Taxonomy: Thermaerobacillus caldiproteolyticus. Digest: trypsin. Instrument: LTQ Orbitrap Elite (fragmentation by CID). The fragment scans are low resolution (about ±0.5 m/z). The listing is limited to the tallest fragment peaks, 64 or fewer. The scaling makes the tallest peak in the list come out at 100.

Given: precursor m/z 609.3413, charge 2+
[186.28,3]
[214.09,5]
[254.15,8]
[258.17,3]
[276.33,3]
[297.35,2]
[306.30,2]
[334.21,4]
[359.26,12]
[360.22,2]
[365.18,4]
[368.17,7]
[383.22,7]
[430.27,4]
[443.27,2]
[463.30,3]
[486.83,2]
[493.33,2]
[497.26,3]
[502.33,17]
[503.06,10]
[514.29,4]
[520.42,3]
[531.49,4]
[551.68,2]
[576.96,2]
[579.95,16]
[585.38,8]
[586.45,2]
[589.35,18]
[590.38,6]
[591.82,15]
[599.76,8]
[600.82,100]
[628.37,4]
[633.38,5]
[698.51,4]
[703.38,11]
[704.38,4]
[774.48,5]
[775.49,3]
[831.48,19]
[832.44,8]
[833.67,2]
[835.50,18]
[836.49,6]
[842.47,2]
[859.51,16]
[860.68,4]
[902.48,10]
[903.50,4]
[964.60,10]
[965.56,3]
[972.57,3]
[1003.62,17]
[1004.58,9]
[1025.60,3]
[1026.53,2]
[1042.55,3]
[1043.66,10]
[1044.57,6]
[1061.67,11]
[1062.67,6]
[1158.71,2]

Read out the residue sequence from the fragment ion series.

The precursor ion at m/z 609.3413 carries charge 2+, so its neutral mass is 1216.668 Da.

y ladder from the C-terminus, baseline water + proton = 19.018:
y ion 359.26: +340.24 = an unassigned stretch
y ion 585.38: +226.12 = a gap that fits E + P, or L/I + L/I (order open)
y ion 698.51: +113.13 = L/I
y ion 835.50: +136.99 = H
y ion 964.60: +129.10 = E
y ion 1061.67: +97.07 = P
Gap between the last y ion and the whole peptide (MH+): 156.01 = R

b series, reading in from the N-terminus, initial value a proton (1.007):
b2 254.15: +253.14 = a gap that fits P + R (order open)
b3 383.22: +129.07 = E
b4 520.42: +137.20 = H
b5 633.38: +112.96 = L/I
b7 859.51: +226.13 = a gap that fits E + P, or L/I + L/I (order open)
b8 972.57: +113.06 = L/I
b9 1043.66: +71.09 = A
Remaining mass between the last b ion and MH+ - H2O: 156.00 = R

Partial sequence: RPEHL[226.13]LAR. I and L are not distinguished.

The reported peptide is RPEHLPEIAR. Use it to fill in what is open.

The gap of 226.13 is PE, calculated 226.095.
Calculated mass 1216.668 Da; observed 1216.668 Da.

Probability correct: 0.99
Annotated peaks: 359.26 is y3; 585.38 is y5; 698.51 is y6; 835.50 is y7; 964.60 is y8; 1061.67 is y9; 531.49 is y9++; 254.15 is b2; 383.22 is b3; 520.42 is b4; 633.38 is b5; 859.51 is b7; 972.57 is b8; 1043.66 is b9; 365.18 is b3-H2O; 502.33 is b4-H2O; 842.47 is b7-NH3; 1025.60 is b9-H2O; 831.48 is a7; 600.82 is p-H2O++; 360.22 is y3 isotope; 586.45 is y5 isotope; 836.49 is y7 isotope; 860.68 is b7 isotope; 965.56 is y8 isotope; 1062.67 is y9 isotope